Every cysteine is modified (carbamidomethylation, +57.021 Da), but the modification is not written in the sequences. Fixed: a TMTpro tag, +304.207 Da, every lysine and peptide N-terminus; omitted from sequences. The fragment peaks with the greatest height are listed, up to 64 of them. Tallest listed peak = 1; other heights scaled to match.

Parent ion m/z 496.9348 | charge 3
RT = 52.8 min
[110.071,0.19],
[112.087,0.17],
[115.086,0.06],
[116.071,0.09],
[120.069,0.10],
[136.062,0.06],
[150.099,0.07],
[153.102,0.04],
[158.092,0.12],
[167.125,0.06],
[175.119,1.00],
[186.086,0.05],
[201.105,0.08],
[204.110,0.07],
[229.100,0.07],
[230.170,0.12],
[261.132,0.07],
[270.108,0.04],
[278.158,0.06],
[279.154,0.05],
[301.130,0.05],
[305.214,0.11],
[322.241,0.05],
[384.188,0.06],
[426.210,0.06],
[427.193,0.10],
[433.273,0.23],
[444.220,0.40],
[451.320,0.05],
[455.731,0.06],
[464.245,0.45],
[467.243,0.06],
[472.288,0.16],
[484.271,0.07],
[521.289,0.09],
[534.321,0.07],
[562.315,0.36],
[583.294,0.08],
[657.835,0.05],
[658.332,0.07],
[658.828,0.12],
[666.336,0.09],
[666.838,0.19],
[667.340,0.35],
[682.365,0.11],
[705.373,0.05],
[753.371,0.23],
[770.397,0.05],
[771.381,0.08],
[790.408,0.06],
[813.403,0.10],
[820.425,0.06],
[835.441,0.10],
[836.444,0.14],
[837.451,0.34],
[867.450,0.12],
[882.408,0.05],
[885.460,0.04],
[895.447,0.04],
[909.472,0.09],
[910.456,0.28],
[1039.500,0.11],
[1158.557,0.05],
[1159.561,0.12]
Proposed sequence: QEPMVRPGDR 99%
Modifications: only the fixed ones
Theoretical neutral mass: 1487.7839 Da
Protein: Disco-interacting protein 2 homolog C (DIP2C, Q9Y2E4)
Protein's organism: Homo sapiens
Precursor neutral mass: 1487.783 Da
Order taken from the database: P3-M4, V5-R6, P7-D9
Interpreted peaks: 175.119 [y1] | 444.220 [y4] | 464.245 [y8^2] | 433.273 [b1] | 562.315 [b2] | 790.408 [b4] | 158.092 [y1-NH3] | 426.210 [y4-H2O] | 427.193 [y4-NH3] | 583.294 [y5-NH3] | 682.365 [y6-NH3] | 813.403 [y7-NH3] | 909.472 [y8-H2O] | 910.456 [y8-NH3] | 455.731 [y8-NH3^2] | 1039.500 [y9-NH3] | 534.321 [a2] | 201.105 [int. PM-CO] | 229.100 [int. PM] | 270.108 [int. PGD] | 484.271 [int. PMVR] | 112.087 [imm. R-NH3] | 305.214 [tag ion]

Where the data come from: Organism(s): Homo sapiens. Digestion of the proteins employed trypsin. Spectra from Orbitrap Exploris 480, fragmentation method HCD.